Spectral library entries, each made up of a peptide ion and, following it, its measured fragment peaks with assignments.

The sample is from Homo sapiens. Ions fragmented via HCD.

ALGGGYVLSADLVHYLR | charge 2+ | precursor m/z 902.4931
BEGIN PEAKS
129.10 = 100
136.08 = 122 (immonium Y)
157.13 = 83 (a2)
175.75 = 90
193.44 = 216
275.18 = 149
448.22 = 138
451.26 = 154 (y3)
474.27 = 139
477.25 = 144
491.26 = 146
588.33 = 599 (y4)
618.32 = 234 (b7)
619.62 = 138
708.87 = 191
747.96 = 153
751.30 = 151
779.33 = 169
800.48 = 238 (y6)
915.51 = 247 (y7)
986.56 = 222 (y8)
1051.56 = 170
1073.57 = 913 (y9)
1085.63 = 185
1143.91 = 191
1186.65 = 999 (y10)
1187.67 = 760
1210.69 = 162
1285.74 = 517 (y11)
1620.90 = 220
END PEAKS
Confidence in the match: high

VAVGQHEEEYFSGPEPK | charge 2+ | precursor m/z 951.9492
BEGIN PEAKS
110.07 = 203 (immonium H)
127.21 = 36
129.10 = 91 (y1-H2O)
143.12 = 65 (a2)
147.11 = 63 (y1)
157.11 = 55
171.11 = 112 (b2)
226.16 = 88 (y2-H2O)
239.11 = 44 (int. HE-CO)
244.17 = 631 (y2)
249.10 = 44 (int. HE-H2O)
263.15 = 39
267.11 = 84 (int. HE)
270.18 = 69 (b3)
285.16 = 44
362.95 = 46
391.73 = 50
468.68 = 45
470.26 = 55 (y4)
481.29 = 61
527.28 = 212 (y5)
564.33 = 63 (a6)
592.33 = 99 (b6)
602.82 = 75
614.31 = 222 (y6)
622.30 = 52
666.84 = 225
667.35 = 275
711.39 = 188
721.36 = 100 (b7)
723.37 = 61
724.82 = 239 (y12++)
731.37 = 259
731.87 = 493
780.34 = 86 (y13-NH3++)
782.42 = 250
787.38 = 91
795.89 = 786
796.39 = 999
817.37 = 408 (y14++)
817.85 = 202
850.41 = 80 (b8)
863.93 = 259
866.89 = 276 (y15++)
868.91 = 70
877.42 = 264
877.92 = 661
881.51 = 222
902.42 = 86 (y16++)
924.44 = 179 (y8)
942.94 = 236 (p-H2O++)
943.44 = 328 (p-NH3++)
979.45 = 196 (b9)
1066.59 = 244
1067.59 = 255
1142.51 = 79 (b10)
1182.53 = 270 (y10)
1289.57 = 87 (b11)
1311.59 = 317 (y11)
1448.65 = 256 (y12)
1512.81 = 66
1523.05 = 61
1634.71 = 67
1659.74 = 88 (b15)
END PEAKS
Confidence in the match: high

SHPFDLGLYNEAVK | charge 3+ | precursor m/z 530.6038
BEGIN PEAKS
110.07 = 43 (immonium H)
120.08 = 51 (immonium F)
129.10 = 61 (y1-H2O)
130.09 = 76 (y1-NH3)
136.08 = 440 (immonium Y)
143.12 = 114 (int. LG-CO)
147.06 = 83
147.11 = 147 (y1)
171.11 = 33 (int. LG)
175.05 = 34
197.10 = 32 (a2)
208.07 = 47
217.13 = 44 (int. PF-CO)
225.10 = 311 (b2)
244.09 = 90 (int. NE)
245.13 = 27 (int. PF)
246.18 = 89 (y2)
249.16 = 55
254.16 = 30
260.20 = 70
278.11 = 114 (int. YN)
315.13 = 165 (int. NEA)
317.22 = 107 (y3)
335.17 = 40
360.16 = 268 (int. PFD)
362.19 = 70 (y6++)
363.68 = 32
407.16 = 94 (int. YNE)
414.20 = 54 (int. NEAV)
428.25 = 29 (y4-H2O)
446.26 = 139 (y4)
461.16 = 65
469.22 = 36 (b4)
473.24 = 39 (int. PFDL)
478.19 = 137 (int. YNEA)
502.26 = 29
537.28 = 55
543.28 = 66 (y5-NH3)
560.30 = 453 (y5)
566.23 = 46 (b5-H2O)
577.26 = 61
578.28 = 31
584.25 = 411 (b5)
641.26 = 41
650.35 = 52
651.34 = 37
669.34 = 49 (a6)
679.32 = 58 (b6-H2O)
697.33 = 70 (b6)
706.34 = 42 (y6-NH3)
707.38 = 120
707.88 = 168
711.32 = 31
723.37 = 999 (y6)
726.35 = 92 (a7)
736.34 = 120 (b7-H2O)
747.37 = 28
754.35 = 663 (b7)
764.40 = 66
836.45 = 143 (y7)
839.44 = 58 (a8)
849.42 = 36 (b8-H2O)
867.43 = 167 (b8)
893.47 = 195 (y8)
END PEAKS
Confidence in the match: high